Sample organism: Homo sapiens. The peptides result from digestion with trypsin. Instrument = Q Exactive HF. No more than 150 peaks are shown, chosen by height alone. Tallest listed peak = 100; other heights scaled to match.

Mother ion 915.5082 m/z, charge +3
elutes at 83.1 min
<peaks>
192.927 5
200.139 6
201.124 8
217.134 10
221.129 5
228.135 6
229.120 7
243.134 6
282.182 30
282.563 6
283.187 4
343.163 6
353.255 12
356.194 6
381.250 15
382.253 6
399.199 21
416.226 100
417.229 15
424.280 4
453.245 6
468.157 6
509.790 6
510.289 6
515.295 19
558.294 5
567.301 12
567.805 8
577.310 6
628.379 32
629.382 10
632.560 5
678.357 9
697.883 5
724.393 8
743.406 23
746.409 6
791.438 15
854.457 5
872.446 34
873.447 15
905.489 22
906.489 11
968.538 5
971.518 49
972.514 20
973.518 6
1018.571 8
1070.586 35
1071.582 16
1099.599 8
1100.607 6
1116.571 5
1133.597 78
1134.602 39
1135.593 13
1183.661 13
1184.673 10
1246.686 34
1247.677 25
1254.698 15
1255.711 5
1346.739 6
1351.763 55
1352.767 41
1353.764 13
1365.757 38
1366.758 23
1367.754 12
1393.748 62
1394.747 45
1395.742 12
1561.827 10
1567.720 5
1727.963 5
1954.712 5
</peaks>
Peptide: RLYGSTLNIDLFPALVVEDLVPGSR (99%)
Mods: none
Molecular formula: C125H202N32O37
Monoisotopic mass: 2743.4909 Da
Precursor error: +4.3 ppm
Share of listed intensity explained: 88%
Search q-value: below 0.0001
Organism: Homo sapiens
Observed mass: 2743.503 Da
Fragment annotation: 200.139 (internal LN-CO), 201.124 (internal ID-CO), 217.134 (b3++), 228.135 (internal LN), 229.120 (internal ID), 282.182 (internal PAL), 283.187 (internal PAL iso1), 343.163 (internal NID), 381.250 (internal PALV), 382.253 (internal PALV iso1), 399.199 (y4-NH3), 416.226 (y4), 417.229 (y4 iso1), 453.245 (b8++), 509.790 (b9++), 510.289 (b9++ iso1), 515.295 (y5), 558.294 (b10-H2O++), 567.301 (b10++), 567.805 (b10++ iso1), 577.310 (b5), 628.379 (y6), 629.382 (y6 iso1), 678.357 (b6), 743.406 (y7), 791.438 (b7), 872.446 (y8), 873.447 (y8 iso1), 905.489 (b8), 906.489 (b8 iso1), 968.538 (y18-H2O++), 971.518 (y9), 972.514 (y9 iso1), 973.518 (y9 iso2), 1018.571 (b9), 1070.586 (y10), 1071.582 (y10 iso1), 1116.571 (b10-NH3), 1133.597 (b10), 1134.602 (b10 iso1), 1183.661 (y11), 1184.673 (y11 iso1), 1246.686 (b11), 1254.698 (y12), 1255.711 (y12 iso1), 1351.763 (y13), 1352.767 (y13 iso1), 1353.764 (y13 iso2), 1365.757 (a12), 1366.758 (a12 iso1), 1367.754 (a12 iso2), 1393.748 (b12), 1394.747 (b12 iso1), 1395.742 (b12 iso2), 1561.827 (b14)